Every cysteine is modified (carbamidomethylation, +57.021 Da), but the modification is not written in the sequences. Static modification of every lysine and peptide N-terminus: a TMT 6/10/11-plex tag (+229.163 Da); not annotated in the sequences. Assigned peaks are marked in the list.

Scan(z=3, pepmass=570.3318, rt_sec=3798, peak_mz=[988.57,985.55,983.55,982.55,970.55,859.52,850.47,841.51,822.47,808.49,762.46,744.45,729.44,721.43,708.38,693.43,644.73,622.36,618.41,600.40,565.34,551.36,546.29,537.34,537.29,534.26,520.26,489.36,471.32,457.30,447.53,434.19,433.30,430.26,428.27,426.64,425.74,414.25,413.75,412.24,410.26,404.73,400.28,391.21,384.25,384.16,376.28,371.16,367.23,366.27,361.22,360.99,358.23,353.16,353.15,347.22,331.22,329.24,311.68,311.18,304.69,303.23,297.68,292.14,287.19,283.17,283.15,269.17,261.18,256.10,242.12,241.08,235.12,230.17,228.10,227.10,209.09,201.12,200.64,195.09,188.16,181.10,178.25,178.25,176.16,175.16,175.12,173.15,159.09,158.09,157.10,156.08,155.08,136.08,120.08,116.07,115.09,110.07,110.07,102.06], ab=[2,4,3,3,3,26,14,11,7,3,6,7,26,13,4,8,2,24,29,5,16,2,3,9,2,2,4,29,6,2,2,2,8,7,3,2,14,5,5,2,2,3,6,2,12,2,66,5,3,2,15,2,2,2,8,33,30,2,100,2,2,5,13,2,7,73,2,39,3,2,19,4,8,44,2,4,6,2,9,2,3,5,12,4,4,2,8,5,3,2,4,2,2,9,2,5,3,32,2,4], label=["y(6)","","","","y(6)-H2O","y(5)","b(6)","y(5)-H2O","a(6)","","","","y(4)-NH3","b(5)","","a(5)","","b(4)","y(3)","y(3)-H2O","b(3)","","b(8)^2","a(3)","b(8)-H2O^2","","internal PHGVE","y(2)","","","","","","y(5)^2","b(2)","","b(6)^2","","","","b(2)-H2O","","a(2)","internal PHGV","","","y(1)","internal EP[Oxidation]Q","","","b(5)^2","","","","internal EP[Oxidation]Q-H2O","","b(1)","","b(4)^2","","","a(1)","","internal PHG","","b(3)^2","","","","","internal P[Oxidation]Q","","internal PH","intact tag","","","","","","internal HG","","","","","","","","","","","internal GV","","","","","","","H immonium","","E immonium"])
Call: TPHGVEP[Oxidation]QEIK
Confidence: 0.60
Other possibilities: another sequence or form 0.40
Observed mass: 1707.974 Da

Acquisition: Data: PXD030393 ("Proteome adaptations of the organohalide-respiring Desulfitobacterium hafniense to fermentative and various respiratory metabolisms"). Species of origin: Desulfitobacterium hafniense DCB-2. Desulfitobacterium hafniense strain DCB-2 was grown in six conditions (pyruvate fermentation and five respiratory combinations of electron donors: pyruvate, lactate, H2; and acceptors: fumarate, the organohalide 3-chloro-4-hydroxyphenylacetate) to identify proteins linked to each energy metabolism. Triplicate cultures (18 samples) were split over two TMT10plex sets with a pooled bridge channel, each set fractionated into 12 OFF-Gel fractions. Experimental condition: strain: DCB-2; material: cells; extract: OFF-Gel peptide fraction; fraction: 05. Proteolytic enzyme: trypsin. Tandem mass spectra were obtained on Orbitrap Fusion Lumos by means of HCD fragmentation.